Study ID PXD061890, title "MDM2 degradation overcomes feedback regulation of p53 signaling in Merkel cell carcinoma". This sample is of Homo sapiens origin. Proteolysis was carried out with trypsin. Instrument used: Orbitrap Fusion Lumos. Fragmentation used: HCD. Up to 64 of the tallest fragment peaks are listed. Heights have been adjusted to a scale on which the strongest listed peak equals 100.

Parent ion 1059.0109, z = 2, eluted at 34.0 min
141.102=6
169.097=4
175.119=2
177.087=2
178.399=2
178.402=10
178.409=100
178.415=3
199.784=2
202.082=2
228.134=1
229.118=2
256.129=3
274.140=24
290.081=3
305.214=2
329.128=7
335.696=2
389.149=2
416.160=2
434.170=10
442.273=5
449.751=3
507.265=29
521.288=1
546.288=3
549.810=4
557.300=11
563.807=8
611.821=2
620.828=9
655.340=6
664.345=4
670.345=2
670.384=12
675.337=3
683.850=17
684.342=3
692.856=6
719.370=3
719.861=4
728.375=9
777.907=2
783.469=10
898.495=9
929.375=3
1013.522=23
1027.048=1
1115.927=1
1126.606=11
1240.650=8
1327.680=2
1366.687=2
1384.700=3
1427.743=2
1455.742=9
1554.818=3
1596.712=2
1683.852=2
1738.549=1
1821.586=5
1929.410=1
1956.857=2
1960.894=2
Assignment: (tmtpro)-HDIIDDINSGAVEC(cam)PAS [secure, 99%]
Mods: a TMTpro tag on the N-terminus and carbamidomethylation on C14
Chemical formula: C82[13C]7H142N22[15N]2O33S
Bond coverage: 15 of 16
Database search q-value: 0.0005
Organism: Homo sapiens
Precursor neutral mass: 2116.007 Da
Specificity: one end was not made by the enzyme
Order not fixed by the main ion series: A16-S17
Peak identities: int(PA-CO) = 141.102 | int(PA) = 169.097 | y2 = 177.087 | int(NS) = 202.082 | int(IN) = 228.134 | int(DI) = 229.118 | y3-H2O = 256.129 | y3 = 274.140 | int(EC(cam)) = 290.081 | cleaved tag = 305.214 | int(C(cam)PA) = 329.128 | int(VEC(cam)) = 389.149 | y4-H2O = 416.160 | y4 = 434.170 | b1 = 442.273 | b2 = 557.300 | b8-H2O(2+) = 611.821 | b8(2+) = 620.828 | b9-H2O(2+) = 655.340 | b9(2+) = 664.345 | b3 = 670.384 | b10-H2O(2+) = 683.850 | b10-NH3(2+) = 684.342 | b10(2+) = 692.856 | b11-H2O(2+) = 719.370 | b11-NH3(2+) = 719.861 | b11(2+) = 728.375 | b12(2+) = 777.907 | b4 = 783.469 | b5 = 898.495 | b6 = 1013.522 | b7 = 1126.606 | b8 = 1240.650 | b9 = 1327.680 | b10-H2O = 1366.687 | b10 = 1384.700 | a11 = 1427.743 | b11 = 1455.742 | b12 = 1554.818 | b13 = 1683.852